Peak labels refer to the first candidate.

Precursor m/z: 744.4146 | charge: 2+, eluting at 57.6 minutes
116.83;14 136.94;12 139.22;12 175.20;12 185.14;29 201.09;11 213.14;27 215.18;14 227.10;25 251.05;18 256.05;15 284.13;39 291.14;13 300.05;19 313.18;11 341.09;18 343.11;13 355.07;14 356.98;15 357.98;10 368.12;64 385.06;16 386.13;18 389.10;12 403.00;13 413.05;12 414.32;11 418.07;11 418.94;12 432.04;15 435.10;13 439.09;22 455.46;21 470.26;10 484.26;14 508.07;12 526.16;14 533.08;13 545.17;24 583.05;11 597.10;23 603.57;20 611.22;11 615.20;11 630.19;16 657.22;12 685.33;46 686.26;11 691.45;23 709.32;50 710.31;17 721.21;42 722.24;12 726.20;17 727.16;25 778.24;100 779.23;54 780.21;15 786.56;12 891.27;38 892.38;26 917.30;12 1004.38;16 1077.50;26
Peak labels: 175.20 -> y1 +R; 432.04 -> y4 +AVS; 533.08 -> y5 +T; 721.21 -> y7 +GM; 778.24 -> y8 +G; 891.27 -> y9 +L; 1004.38 -> y10 +L; 213.14 -> b2 +VL; 284.13 -> b3 +A; 355.07 -> b4 +A; 484.26 -> b5 +E; 597.10 -> b6 +L; 343.11 -> y3-H2O; 185.14 -> a2; 256.05 -> a3; 722.24 -> y7 13C; 779.23 -> y8 13C; 892.38 -> y9 13C
Candidates:
  VLAAELLGGMTAVSR (prob. 0.99)
Mods: none; Calculated monoisotopic mass: 1486.8177 Da; Share of listed intensity explained: 38%; Bond coverage: 10 of 14; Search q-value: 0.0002; Protein match: Integrator complex subunit 4 (IntS4, Q9W3E1); Location: 357-371; Protein's organism: Drosophila melanogaster; Measured neutral mass: 1486.815 Da; Order taken from the database: V1-L2, G9-M10, A12-S14

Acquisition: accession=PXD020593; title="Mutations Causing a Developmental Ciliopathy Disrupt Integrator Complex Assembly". Organisms in this study: Drosophila melanogaster and Homo sapiens. The protease used was trypsin. The instrument used was Orbitrap Fusion. Fragments were measured at unit resolution, so match them within 0.5 m/z.